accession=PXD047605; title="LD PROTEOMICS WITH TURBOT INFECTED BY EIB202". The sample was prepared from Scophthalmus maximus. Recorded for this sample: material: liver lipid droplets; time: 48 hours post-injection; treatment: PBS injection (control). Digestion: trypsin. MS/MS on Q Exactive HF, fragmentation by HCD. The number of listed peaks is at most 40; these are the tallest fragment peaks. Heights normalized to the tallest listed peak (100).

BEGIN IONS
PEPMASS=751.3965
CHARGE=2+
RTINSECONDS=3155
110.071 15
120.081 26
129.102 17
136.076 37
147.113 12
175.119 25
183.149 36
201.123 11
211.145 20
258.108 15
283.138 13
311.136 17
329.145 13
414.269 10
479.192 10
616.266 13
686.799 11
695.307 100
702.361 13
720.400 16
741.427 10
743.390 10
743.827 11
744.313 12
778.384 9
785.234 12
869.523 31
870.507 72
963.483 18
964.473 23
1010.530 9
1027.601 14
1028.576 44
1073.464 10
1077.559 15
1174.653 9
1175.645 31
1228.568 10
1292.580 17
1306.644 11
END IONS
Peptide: VPTQLWVC[Carbamidomethyl]TELR, probability 55% or something else, probability 45%
Neutral mass: 1500.778 Da
Peak assignments: 175.119 y1, 963.483 y7